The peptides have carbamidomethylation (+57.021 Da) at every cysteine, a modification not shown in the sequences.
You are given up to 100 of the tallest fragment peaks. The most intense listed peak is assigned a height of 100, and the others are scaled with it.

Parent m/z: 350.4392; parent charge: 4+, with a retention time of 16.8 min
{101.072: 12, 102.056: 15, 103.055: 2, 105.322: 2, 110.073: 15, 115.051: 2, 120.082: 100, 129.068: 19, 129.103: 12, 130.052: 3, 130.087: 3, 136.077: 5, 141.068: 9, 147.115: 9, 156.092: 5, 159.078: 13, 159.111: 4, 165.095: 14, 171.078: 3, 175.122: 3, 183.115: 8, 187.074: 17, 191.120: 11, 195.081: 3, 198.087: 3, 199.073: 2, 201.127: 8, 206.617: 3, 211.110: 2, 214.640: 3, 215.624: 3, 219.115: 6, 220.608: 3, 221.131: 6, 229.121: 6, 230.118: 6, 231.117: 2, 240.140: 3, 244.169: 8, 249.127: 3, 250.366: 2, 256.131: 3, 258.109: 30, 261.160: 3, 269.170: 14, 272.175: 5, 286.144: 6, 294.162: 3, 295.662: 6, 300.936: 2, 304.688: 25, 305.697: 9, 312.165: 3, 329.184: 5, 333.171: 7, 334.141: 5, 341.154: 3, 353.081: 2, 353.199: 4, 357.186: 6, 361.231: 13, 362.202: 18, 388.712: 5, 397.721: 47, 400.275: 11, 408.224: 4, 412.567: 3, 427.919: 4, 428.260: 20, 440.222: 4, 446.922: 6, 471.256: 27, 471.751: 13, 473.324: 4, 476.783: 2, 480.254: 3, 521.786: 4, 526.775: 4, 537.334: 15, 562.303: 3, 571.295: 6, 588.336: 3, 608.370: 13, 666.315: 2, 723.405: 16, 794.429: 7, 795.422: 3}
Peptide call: AGEVTFADAHRPK
Match probability: 99%
Not ruled out: none
Modified residues: none; Chemical formula: C61H95N19O19; Cleavages seen: 11 of 12; Specificity: one end was not made by the enzyme
Assignments:
120.082  immonium F
397.721  y7²⁺
258.109  b3
471.256  y8²⁺
304.688  y5²⁺
129.068  b2
362.202  y6²⁺
187.074  int GE
723.405  y6
102.056  immonium E
110.073  immonium H
537.334  y4
269.170  y4²⁺
159.078  int GE-CO
608.370  y5
129.103  y1-H2O
101.072  a2
191.120  int FA-CO
400.275  y3
147.115  y1
183.115  int VT-H2O
201.127  int VT
244.169  y2
794.429  y7
229.121  int EV
219.115  int FA
221.131  int TF-CO
357.186  b4
286.144  int GEV
230.118  a3
388.712  y7-H2O²⁺
334.141  int FAD
329.184  a4
440.222  b5-H2O
353.199  y6-H2O²⁺
521.786  y9²⁺
130.087  y1-NH3
249.127  int TF
562.303  y10-H2O²⁺
231.117  int TF-H2O
211.110  int EV-H2O

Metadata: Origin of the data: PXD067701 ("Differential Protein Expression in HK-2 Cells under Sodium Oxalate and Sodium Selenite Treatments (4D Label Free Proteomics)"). The sample analysed here came from Homo sapiens. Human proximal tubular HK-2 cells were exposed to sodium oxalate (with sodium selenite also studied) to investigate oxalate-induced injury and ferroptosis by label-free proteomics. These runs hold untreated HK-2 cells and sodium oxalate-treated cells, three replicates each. Proteins were digested with trypsin. The peptide ions were fragmented by HCD; the mass spectrometer was Q Exactive.